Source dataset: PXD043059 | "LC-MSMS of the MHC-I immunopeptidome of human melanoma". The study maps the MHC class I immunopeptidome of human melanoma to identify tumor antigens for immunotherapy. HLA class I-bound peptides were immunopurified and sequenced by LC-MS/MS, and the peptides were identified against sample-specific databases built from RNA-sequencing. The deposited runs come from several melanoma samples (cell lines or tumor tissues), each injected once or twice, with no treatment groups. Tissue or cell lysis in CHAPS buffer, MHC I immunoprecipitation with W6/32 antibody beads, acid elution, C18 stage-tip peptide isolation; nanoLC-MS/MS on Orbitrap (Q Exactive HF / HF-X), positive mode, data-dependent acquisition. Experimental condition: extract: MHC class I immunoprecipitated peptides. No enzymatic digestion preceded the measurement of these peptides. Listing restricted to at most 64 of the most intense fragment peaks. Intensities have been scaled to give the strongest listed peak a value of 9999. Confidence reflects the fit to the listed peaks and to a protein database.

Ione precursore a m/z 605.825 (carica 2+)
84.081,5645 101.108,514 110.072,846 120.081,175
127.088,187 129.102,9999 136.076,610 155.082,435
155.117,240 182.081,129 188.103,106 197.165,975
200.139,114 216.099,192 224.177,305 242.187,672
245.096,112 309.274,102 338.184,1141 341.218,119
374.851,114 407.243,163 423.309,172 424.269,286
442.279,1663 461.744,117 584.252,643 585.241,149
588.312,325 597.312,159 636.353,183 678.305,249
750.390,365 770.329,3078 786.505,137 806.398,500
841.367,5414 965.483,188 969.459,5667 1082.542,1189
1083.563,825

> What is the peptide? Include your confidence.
{"KIKAWMDRY": "almost certain, 99%"}

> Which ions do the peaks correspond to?
84.081 K-NH3 immonium | 101.108 a1 | 136.076 Y immonium | 182.081 y1 | 200.139 int KA | 224.177 b2-H2O | 242.187 b2 | 338.184 y2 | 423.309 b4-H2O | 584.252 y4 | 597.312 prec-NH3++ | 770.329 y5 | 841.367 y6 | 969.459 y7 | 1082.542 y8

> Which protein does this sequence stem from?
Inactive histone-lysine N-methyltransferase 2E (KMT2E, Q8IZD2), residues 276 to 284.

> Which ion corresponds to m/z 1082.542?
The identity of the m/z 1082.542 peak is y8: the last 8 residues (IKAWMDRY), charge 1+.

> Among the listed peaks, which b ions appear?
b2.